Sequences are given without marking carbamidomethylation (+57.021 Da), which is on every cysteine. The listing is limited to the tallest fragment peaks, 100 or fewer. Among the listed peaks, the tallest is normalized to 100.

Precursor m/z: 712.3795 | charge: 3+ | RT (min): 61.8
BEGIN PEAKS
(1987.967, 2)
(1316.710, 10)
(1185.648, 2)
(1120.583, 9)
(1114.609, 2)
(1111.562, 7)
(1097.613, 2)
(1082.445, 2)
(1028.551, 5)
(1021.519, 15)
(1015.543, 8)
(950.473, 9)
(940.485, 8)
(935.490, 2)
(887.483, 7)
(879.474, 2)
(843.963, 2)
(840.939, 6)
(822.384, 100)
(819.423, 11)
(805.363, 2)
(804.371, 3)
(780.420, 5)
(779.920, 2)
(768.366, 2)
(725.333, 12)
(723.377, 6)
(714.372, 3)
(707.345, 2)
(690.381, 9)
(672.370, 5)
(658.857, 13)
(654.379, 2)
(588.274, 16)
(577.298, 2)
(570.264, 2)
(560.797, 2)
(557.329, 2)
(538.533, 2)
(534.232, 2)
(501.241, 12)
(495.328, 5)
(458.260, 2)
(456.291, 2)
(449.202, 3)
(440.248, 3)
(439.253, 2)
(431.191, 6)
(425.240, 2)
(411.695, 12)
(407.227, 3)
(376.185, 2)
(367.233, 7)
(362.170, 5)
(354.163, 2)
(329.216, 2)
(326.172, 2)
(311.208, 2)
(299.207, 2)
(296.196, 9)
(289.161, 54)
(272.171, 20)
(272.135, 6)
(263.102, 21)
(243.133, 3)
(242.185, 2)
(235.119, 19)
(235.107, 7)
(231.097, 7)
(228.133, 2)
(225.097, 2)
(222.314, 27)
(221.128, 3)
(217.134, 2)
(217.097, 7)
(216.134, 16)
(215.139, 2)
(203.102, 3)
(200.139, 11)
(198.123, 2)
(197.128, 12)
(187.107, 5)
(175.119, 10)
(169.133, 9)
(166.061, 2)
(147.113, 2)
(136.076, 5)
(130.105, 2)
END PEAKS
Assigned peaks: 175.119 y1 +R | 289.161 y2 +N | 501.241 y4 +PD | 588.274 y5 +S | 725.333 y6 +H | 822.384 y7 +P | 411.695 y7++ | 950.473 y8 +K | 1021.519 y9 +A | 1120.583 y10 +V | 560.797 y10++ | 1316.710 y12 +PV | 658.857 y12++ | 723.377 y13++ +E | 779.920 y14++ +L | 843.963 y15++ +K | 887.483 y16++ +S | 263.102 b2 +FD | 362.170 b3 +V | 449.202 b4 +S | 577.298 b5 +K | 690.381 b6 +L | 819.423 b7 +E | 1015.543 b9 +PV | 1114.609 b10 +V | 1185.648 b11 +A | 272.135 y2-NH3 | 570.264 y5-H2O | 354.163 y6-H2O++ | 804.371 y7-H2O | 805.363 y7-NH3 | 714.372 y13-H2O++ | 431.191 b4-H2O | 672.370 b6-H2O | 235.107 a2 | 169.133 internal PV-CO | 187.107 internal VS | 197.128 internal PV | 198.123 internal SK-H2O | 200.139 internal AK | 215.139 internal LE-CO | 216.134 internal SK | 225.097 internal HS | 235.119 internal PH | 242.185 internal KL | 243.133 internal LE | 296.196 internal PVV | 299.207 internal VAK | 311.208 internal SKL-H2O | 326.172 internal EPV | 329.216 internal SKL | 367.233 internal PVVA | 425.240 internal EPVV | 439.253 internal LEPV | 458.260 internal SKLE | 495.328 internal PVVAK | 534.232 internal PHSPD
Best match: FDVSKLEPVVAKPHSPDNR (near certain, 99%)
Molecular formula: C95H151N27O29; Theoretical neutral mass: 2134.1171 Da; Precursor mass error: -0.2 ppm; Intensity explained: 78%; Backbone bonds with an ion: 15 of 18; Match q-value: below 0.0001; Organism: Cajanus cajan

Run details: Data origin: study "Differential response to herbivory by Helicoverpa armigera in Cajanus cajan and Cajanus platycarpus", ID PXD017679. Material from Cajanus cajan was analysed. Recorded for this sample: material: leaf. The proteins underwent trypsin digestion. For these measurements the instrument was Q Exactive HF.